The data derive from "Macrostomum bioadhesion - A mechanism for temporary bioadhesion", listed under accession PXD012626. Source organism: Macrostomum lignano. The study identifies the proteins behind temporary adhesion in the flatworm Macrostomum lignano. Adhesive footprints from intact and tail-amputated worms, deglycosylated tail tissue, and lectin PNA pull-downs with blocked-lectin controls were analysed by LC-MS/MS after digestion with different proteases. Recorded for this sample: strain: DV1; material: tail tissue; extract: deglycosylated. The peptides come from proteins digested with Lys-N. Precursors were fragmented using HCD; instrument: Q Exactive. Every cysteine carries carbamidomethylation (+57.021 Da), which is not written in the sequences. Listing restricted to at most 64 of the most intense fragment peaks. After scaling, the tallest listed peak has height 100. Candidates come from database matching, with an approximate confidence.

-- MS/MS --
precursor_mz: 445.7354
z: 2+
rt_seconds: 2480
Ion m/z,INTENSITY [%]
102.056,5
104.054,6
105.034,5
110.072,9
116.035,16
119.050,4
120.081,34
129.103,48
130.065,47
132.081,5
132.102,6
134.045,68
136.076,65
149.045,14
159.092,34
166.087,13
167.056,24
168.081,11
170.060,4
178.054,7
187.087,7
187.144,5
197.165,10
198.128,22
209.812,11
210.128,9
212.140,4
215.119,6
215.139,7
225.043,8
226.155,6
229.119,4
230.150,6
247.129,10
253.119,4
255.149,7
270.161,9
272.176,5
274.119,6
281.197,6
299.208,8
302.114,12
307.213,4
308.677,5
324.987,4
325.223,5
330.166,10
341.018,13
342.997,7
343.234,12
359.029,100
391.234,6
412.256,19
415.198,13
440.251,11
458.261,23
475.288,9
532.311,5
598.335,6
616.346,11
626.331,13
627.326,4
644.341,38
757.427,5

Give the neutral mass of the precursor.
Evaluating 2 × (m/z − 1.00728) gives 889.456 Da.

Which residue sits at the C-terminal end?
D = aspartate.

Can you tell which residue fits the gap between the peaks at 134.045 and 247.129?
Here the gap is 113.084, a match for leucine or isoleucine (L/I) with its residue mass of 113.084.

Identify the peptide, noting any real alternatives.
#1 KTLDWLD | 0.99

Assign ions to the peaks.
134.045 y1; 644.341 b5; 159.092 imm W; 458.261 b4; 116.035 y1-18; 626.331 b5-18; 415.198 y3-18; 343.234 b3; 616.346 a5; 440.251 b4-18; 247.129 y2; 330.166 internal TLD; 230.150 b2; 325.223 b3-18; 757.427 b6; 229.119 y2-18; 212.140 b2-18

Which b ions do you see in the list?
b2, b3, b4, b5 and b6.

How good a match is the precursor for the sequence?
That is an error of +1.9 ppm, since the calculated m/z is 445.7345.

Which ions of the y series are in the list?
y1 and y2.